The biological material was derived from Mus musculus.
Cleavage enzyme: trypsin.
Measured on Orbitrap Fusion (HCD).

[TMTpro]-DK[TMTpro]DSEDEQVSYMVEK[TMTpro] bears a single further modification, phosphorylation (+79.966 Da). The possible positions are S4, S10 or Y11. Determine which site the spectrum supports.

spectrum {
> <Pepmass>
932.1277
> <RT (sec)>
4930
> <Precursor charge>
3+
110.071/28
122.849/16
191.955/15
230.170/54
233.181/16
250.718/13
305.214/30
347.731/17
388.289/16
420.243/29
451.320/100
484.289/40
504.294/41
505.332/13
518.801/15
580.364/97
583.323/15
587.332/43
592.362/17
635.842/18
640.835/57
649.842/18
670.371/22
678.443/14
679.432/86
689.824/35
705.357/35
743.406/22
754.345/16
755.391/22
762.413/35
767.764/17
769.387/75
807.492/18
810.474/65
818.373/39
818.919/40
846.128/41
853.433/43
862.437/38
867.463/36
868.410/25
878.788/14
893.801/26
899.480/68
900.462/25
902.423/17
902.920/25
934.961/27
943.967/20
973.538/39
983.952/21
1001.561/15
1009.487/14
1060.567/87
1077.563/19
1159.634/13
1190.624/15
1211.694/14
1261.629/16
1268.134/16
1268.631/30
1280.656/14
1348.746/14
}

The site is S4, and the peptide is written [TMTpro]-DK[TMTpro]DS[Phospho]EDEQVSYMVEK[TMTpro]. When tested against b6++ at 689.824, b8++ at 818.373 and y6 at 1060.567, the placement at S4 holds and the placement at S10 does not. b8++ at 818.373, y5 at 973.538 and y6 at 1060.567 can be matched with the modification on S4, but not with it on Y11.

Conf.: 99%
Assigned peaks: [(305.214, "tag ion"), (420.243, "b1"), (451.320, "y1"), (484.289, "b3++"), (518.801, "b4-H3PO4++"), (580.364, "y2"), (583.323, "b5-H3PO4++"), (635.842, "y8-NH3++"), (640.835, "b6-H3PO4++"), (679.432, "y3"), (689.824, "b6++"), (705.357, "b7-H3PO4++"), (754.345, "b7++"), (769.387, "b8-H3PO4++"), (810.474, "y4"), (818.373, "b8++"), (818.919, "b9-H3PO4++"), (862.437, "b10-H3PO4++"), (902.423, "b10-H2O++"), (902.920, "b10-NH3++"), (943.967, "b11-H3PO4++"), (973.538, "y5"), (983.952, "b11-H2O++"), (1009.487, "b12-H3PO4++"), (1060.567, "y6"), (1159.634, "y7"), (1280.656, "b6-H3PO4")]